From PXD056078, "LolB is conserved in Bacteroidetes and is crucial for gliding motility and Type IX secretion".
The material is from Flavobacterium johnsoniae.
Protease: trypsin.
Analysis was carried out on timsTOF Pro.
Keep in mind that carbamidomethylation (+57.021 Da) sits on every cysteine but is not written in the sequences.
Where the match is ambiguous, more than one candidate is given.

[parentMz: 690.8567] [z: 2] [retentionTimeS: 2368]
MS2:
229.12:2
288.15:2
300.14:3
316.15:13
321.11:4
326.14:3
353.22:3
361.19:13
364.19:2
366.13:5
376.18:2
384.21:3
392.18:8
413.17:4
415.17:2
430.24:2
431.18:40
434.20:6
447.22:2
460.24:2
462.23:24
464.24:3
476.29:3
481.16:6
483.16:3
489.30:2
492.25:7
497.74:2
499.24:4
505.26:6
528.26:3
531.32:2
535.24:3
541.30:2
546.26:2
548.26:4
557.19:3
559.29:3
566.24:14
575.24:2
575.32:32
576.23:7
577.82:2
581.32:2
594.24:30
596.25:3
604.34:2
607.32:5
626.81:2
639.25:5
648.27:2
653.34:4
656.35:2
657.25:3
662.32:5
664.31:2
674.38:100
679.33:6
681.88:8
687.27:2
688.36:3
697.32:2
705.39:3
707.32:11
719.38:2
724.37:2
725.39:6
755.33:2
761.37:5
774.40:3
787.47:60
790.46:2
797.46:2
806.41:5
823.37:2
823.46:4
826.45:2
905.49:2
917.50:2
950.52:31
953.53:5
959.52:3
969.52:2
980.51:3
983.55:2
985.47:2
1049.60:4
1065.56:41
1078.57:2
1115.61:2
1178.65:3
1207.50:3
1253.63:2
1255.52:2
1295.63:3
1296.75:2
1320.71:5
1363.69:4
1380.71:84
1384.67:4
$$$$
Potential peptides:
- SDIDYIVLTGER	secure
Theoretical neutral mass: 1379.6933 Da
Error: +4.0 ppm
Explained intensity: 70%
Bond coverage: 8 of 11
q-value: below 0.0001
Protein match: DUF4421 domain-containing protein (SAMN05444388_10692, A0A1M5PXP7)
Taxon: Flavobacterium johnsoniae
Observed mass: 1379.699 Da
Fragment annotation:
361.19 y3 +GER
462.23 y4 +T
575.32 y5 +L
674.38 y6 +V
787.47 y7 +I
950.52 y8 +Y
1065.56 y9 +D
1178.65 y10 +I
316.15 b3 +SDI
431.18 b4 +D
594.24 b5 +Y
707.32 b6 +I
806.41 b7 +V
581.32 y10-NH3^2
413.17 b4-H2O
576.23 b5-H2O
288.15 a3
566.24 a5
679.33 a6
1380.71 precursor
229.12 internal DI
392.18 internal IDY
505.26 internal IDYI